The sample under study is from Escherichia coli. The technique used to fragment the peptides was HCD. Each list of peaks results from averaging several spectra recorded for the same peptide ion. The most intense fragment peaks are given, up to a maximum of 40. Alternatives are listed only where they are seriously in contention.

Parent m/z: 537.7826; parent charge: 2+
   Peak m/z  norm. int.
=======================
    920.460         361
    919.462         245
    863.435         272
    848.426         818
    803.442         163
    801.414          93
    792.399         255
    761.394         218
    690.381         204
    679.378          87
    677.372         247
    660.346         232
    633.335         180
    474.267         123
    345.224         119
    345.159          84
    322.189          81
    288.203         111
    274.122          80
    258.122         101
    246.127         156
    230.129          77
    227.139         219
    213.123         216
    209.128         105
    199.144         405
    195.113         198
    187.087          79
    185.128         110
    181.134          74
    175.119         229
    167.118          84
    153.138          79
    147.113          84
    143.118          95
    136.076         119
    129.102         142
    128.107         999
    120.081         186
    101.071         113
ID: [+42.0106]-LASTWEGIR
Confidence: 0.99
PTMs: acetylation on the N-terminus
Molecular formula: C48H75N13O15
Theoretical neutral mass: 1073.5506 Da
Explained intensity: 49%
Species: Escherichia coli
Order not shown by the fragments: none
Interpreted peaks: y1 at 175.119 | y2 at 288.203 | y3 at 345.224 | y4 at 474.267 | y5 at 660.346 | y6 at 761.394 | y7 at 848.426 | y8 at 919.462 | b2 at 227.139 | b2-H2O at 209.128 | a1 at 128.107 | a2 at 199.144